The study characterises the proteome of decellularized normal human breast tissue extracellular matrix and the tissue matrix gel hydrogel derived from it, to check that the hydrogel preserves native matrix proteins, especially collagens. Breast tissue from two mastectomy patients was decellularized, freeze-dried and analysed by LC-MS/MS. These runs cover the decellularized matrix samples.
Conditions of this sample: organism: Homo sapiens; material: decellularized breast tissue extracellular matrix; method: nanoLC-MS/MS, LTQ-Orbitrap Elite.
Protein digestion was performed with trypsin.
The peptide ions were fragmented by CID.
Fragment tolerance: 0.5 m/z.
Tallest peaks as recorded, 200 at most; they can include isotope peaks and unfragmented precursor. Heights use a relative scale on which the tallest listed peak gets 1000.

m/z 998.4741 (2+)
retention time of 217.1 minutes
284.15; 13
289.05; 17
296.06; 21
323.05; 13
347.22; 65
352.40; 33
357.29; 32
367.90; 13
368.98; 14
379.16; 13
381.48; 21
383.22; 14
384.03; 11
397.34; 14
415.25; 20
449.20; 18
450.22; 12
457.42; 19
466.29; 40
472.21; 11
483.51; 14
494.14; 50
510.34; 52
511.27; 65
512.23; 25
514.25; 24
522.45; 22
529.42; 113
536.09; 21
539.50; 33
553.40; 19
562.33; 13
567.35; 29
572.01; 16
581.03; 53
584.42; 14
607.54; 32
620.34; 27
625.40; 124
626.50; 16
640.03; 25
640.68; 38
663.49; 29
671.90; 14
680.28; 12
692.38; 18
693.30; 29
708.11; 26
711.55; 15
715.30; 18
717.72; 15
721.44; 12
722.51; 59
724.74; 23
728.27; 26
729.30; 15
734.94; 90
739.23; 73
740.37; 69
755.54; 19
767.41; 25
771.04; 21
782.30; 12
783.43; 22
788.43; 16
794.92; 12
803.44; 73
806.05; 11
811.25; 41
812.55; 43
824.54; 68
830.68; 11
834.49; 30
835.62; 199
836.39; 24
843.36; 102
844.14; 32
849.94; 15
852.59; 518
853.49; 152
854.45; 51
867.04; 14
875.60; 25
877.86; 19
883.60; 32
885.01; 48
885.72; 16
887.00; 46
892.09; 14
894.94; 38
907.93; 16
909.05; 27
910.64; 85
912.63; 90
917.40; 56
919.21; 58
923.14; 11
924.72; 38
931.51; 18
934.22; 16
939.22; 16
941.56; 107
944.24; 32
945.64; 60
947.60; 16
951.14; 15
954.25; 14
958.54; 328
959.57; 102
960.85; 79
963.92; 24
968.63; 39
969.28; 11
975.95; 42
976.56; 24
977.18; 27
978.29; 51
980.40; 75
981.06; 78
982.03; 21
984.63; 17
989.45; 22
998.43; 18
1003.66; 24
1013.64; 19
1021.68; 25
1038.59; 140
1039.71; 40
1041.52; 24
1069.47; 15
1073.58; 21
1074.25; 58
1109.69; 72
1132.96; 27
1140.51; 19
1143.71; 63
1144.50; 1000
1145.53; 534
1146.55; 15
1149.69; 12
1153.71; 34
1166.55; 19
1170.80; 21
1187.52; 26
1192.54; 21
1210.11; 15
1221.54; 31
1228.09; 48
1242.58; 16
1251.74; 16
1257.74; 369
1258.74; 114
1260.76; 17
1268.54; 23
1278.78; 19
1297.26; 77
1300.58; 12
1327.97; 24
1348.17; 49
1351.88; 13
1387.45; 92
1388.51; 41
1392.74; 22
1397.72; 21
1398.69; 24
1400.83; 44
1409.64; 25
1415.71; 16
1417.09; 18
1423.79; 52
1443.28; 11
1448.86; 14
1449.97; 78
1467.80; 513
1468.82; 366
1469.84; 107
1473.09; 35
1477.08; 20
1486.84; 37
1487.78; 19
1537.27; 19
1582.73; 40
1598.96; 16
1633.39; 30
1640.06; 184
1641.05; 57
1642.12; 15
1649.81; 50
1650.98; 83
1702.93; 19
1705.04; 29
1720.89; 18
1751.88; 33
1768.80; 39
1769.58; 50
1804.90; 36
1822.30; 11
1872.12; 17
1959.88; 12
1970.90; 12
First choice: NIEGDPLIWDDFAYATR
Chance of being right: 0.99
Molecular formula: C91H130N22O29; Explained intensity: 53%; Cleavages seen: 9 of 16; Measured neutral mass: 1994.934 Da; Termini: one end was not made by the enzyme
Peak assignments:
- y3, 347.22
- y4, 510.34
- y7, 843.36
- y8, 958.54
- y9, 1144.50
- y10, 1257.74
- y12, 1467.80
- y14, 1640.06
- y15(2+), 885.01
- b3, 357.29
- b5, 529.42
- b8, 852.59
- b9, 1038.59
- b10, 1153.71
- b13, 1486.84
- b14, 1649.81
- y15-NH3, 1751.88
- b5-H2O, 511.27
- b7-NH3, 722.51
- b8-H2O, 834.49
- b8-NH3, 835.62
- b9-NH3, 1021.68
- b12-H2O, 1397.72
- b12-NH3, 1398.69
- b16-NH3, 1804.90
- a8, 824.54
- y8-NH3 or y16(2+), 941.56
- b8 M+1, 853.49
- y8 M+1, 959.57
- b9 M+1, 1039.71
- y9 M+1, 1145.53
- y10 M+1, 1258.74
- y12 M+1, 1468.82
- b13 M+1, 1487.78
- y14 M+1, 1641.05